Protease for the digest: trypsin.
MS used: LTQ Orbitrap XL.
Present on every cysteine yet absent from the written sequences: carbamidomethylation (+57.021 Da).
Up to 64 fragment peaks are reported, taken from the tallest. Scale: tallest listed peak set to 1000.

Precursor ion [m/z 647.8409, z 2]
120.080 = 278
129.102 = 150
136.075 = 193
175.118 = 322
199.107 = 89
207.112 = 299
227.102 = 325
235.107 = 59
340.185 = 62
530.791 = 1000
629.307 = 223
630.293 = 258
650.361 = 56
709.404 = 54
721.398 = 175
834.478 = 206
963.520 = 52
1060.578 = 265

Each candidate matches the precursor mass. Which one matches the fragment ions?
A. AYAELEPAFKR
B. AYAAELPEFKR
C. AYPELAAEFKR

(C)
Matched fragment ions of the b and y series: 4 for A, 4 for B and 8 for C.

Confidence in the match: 0.99
Explained peaks: immonium F (120.080), immonium Y (136.075), y1 (175.118), int(PE-CO) (199.107), a2 (207.112), int(PE) (227.102), b2 (235.107), int(PEL) (340.185), y9 2+ (530.791), y5 (650.361), y6 (721.398), y7 (834.478), y8 (963.520), y9 (1060.578)